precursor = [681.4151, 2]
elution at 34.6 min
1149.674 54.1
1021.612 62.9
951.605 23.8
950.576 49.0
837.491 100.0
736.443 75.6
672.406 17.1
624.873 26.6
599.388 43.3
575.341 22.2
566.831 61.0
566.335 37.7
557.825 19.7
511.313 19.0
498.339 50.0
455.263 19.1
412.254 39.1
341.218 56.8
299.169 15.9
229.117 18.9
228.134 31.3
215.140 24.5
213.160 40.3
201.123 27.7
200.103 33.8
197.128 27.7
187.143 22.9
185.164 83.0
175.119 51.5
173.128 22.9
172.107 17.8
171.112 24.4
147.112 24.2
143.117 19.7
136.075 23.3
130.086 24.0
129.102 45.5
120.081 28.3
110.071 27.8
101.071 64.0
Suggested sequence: IVQALTHTPLLR 65%; else IVQALTHTPILR 35%
Peak labels under the best match:
1149.674 54.1 "y10"
1021.612 62.9 "y9"
951.605 23.8 "?"
950.576 49.0 "y8"
837.491 100.0 "y7"
736.443 75.6 "y6"
672.406 17.1 "precursor-H2O++"
624.873 26.6 "y11++"
599.388 43.3 "y5"
575.341 22.2 "y10++"
566.831 61.0 "y10-NH3++"
566.335 37.7 "y10-H2O++"
557.825 19.7 "?"
511.313 19.0 "y9++"
498.339 50.0 "y4"
455.263 19.1 "?"
412.254 39.1 "b4"
341.218 56.8 "b3"
299.169 15.9 "VQA internal"
229.117 18.9 "?"
228.134 31.3 "VQ internal"
215.140 24.5 "LT internal"
213.160 40.3 "b2"
201.123 27.7 "?"
200.103 33.8 "QA internal"
197.128 27.7 "LT-H2O internal"
187.143 22.9 "LT-CO internal"
185.164 83.0 "a2"
175.119 51.5 "y1"
173.128 22.9 "?"
172.107 17.8 "QA-CO internal"
171.112 24.4 "?"
147.112 24.2 "?"
143.117 19.7 "?"
136.075 23.3 "?"
130.086 24.0 "?"
129.102 45.5 "?"
120.081 28.3 "?"
110.071 27.8 "immonium H"
101.071 64.0 "immonium Q"

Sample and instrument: Species: Homo sapiens. The sample: run type: fraction series; strain: HCCLM3; material: cells; health: hepatocellular carcinoma; method: Q Exactive, data-dependent LC-MS/MS. Note that fragmentation was by HCD.